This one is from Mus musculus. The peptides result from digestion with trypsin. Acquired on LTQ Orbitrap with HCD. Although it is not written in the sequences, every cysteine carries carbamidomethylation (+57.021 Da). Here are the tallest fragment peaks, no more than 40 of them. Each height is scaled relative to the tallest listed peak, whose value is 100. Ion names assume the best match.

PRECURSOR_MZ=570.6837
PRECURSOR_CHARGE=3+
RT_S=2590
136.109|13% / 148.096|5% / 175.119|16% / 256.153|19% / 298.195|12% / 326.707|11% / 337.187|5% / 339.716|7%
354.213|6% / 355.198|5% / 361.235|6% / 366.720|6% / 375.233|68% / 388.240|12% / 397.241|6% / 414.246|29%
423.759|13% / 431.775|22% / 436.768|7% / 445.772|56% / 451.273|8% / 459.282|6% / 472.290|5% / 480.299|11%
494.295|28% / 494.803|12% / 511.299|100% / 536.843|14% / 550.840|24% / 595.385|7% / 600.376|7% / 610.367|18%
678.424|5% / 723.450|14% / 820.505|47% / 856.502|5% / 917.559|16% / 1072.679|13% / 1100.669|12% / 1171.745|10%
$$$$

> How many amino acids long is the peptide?
A total of 15 residues.

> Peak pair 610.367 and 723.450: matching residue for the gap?
The two peaks differ by 113.083; this matches leucine or isoleucine (L/I), residue mass 113.084.

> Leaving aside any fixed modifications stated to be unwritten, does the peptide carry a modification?
The answer is yes: a deuterated dimethyl label on the N-terminus and a deuterated dimethyl label on K3.

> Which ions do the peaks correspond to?
- a1, 136.109
- y1, 175.119
- y5++, 256.153
- b4++, 298.195
- internal PPAA, 337.187
- b5-H2O++, 339.716
- b6-H2O++, 388.240
- b6++, 397.241
- y4, 414.246
- b7-H2O++, 436.768
- b7++, 445.772
- y9++, 459.282
- b8++, 494.295
- y5, 511.299
- b9++, 550.840
- b4, 595.385
- b10++, 600.376
- y6, 610.367
- b5-H2O, 678.424
- y7, 723.450
- y8, 820.505
- y9, 917.559
- a9, 1072.679
- b9, 1100.669

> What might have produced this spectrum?
#1 (me2+4)-MRK(me2+4)DTPPPLVPPAAR (prob. 0.90)

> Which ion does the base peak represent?
Identity of m/z 511.299: y5 - the last 5 residues (PPAAR), charge 1+.

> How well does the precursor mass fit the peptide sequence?
Error +1.8 ppm vs. calculated m/z 570.6827.

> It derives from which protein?
Methylosome protein WDR77 (Wdr77, Q99J09), residues 1 to 15.